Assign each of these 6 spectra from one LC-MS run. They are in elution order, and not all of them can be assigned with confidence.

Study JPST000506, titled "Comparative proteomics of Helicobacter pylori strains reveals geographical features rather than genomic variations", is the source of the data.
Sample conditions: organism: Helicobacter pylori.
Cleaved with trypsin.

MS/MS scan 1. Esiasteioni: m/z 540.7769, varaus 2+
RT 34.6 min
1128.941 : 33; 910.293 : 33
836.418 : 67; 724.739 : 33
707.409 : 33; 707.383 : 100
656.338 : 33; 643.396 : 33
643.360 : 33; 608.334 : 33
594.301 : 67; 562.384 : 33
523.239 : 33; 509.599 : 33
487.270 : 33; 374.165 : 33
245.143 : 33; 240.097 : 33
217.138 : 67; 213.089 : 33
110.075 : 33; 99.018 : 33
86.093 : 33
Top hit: DTPFM(ox)VQVK
Assignment confidence: 60%
Fragment annotation: nothing assigned

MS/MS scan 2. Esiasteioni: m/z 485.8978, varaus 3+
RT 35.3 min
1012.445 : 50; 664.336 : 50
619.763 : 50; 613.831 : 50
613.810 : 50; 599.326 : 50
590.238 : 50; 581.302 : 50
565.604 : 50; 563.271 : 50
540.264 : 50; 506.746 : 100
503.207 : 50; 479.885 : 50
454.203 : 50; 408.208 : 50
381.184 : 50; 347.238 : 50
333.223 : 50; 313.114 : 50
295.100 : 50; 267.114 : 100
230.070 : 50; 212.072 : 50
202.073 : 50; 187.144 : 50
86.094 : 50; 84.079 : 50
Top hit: DNTIYSYHDSIK
Assignment confidence: 90%
Fragment annotation: 347.24 is y3, 599.33 is y5, 1012.45 is y8, 506.75 is y8++, 563.27 is y9++, 613.81 is y10++, 230.07 is b2, 581.30 is y5-H2O, 212.07 is b2-H2O, 313.11 is b3-H2O, 590.24 is b5-NH3, 479.89 is precursor-H2O+++, 84.08 is imm K-NH3, 86.09 is imm L/I

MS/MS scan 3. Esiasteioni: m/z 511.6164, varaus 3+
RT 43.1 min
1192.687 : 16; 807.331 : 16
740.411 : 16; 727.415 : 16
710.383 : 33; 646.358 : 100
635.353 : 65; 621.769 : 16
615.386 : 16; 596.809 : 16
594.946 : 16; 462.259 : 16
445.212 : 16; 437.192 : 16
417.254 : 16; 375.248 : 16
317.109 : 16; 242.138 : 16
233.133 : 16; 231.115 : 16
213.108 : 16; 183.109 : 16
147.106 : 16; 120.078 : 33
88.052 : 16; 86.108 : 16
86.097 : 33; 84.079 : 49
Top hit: IQVSDNLKPYIDK
Assignment confidence: 90%
Fragment annotation: 635.35 is y5, 596.81 is y10++, 646.36 is y11++, 710.38 is y12++, 317.11 is internal-SDN, 84.08 is imm K-NH3, 86.10 is imm L/I

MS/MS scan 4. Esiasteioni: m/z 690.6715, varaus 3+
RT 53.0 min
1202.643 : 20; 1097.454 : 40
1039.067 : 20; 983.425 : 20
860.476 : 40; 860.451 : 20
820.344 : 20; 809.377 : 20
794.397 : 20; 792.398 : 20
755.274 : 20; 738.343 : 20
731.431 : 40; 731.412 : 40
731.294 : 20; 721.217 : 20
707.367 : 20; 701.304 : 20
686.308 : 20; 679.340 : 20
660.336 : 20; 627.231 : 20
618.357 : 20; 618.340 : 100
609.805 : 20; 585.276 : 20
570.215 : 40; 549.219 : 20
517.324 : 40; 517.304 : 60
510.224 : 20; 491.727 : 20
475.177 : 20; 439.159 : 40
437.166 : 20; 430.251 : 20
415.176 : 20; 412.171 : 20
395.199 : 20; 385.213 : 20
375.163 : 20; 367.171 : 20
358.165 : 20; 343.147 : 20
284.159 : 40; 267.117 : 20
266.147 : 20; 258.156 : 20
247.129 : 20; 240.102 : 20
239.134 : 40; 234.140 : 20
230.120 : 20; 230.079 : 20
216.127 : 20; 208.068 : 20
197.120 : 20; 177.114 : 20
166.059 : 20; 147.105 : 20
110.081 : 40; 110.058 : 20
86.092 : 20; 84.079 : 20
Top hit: M(ox)QYMGQLNDLEITSPVSK
Assignment confidence: 95%
Competing matches: MQYM(ox)GQLNDLEITSPVSK (confidence 5%)
Fragment annotation, taking the likeliest candidate: 234.14 is y2, 430.25 is y4, 517.30 is y5, 618.34 is y6, 731.43 is y7, 860.48 is y8, 1202.64 is y11, 439.16 is b3, 570.22 is b4, 627.23 is b5, 755.27 is b6, 1097.45 is b9, 216.13 is y2-H2O, 375.16 is b3-CH4SO, 266.15 is internal-SPV-H2O, 284.16 is internal-SPV, 358.17 is internal-DLE, 385.21 is internal-TSPV, 84.08 is imm K-NH3

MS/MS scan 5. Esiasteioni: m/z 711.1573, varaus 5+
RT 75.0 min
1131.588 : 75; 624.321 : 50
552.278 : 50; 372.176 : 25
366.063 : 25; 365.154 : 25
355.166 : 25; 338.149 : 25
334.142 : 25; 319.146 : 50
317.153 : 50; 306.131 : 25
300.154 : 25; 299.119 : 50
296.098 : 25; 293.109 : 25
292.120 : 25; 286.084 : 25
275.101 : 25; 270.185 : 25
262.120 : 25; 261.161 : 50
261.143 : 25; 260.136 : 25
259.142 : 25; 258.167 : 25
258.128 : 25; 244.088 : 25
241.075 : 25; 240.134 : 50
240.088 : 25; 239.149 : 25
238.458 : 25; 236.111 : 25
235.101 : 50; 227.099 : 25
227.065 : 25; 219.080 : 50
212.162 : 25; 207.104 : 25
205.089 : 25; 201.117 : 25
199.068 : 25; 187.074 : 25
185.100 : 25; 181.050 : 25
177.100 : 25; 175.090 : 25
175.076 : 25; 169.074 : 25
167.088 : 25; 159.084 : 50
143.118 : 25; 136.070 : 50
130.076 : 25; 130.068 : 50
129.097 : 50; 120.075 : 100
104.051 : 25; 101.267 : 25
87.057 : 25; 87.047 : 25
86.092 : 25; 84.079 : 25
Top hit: no peptide assigned

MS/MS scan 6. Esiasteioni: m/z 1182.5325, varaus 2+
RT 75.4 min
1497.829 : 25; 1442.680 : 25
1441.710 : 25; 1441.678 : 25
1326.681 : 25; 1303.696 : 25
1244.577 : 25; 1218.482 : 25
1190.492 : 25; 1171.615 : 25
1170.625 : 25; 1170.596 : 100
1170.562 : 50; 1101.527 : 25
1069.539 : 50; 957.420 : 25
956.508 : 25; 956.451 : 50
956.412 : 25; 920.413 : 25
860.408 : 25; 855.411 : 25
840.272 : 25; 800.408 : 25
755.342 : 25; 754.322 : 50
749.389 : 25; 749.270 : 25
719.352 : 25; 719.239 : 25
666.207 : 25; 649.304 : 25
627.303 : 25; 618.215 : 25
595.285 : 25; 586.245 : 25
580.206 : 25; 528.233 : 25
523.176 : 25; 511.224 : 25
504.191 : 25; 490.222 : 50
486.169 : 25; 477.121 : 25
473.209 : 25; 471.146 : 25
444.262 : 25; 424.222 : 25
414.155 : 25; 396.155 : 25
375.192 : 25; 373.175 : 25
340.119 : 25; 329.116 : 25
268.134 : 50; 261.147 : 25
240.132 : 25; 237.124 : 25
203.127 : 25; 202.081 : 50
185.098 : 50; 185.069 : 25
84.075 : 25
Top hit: unassigned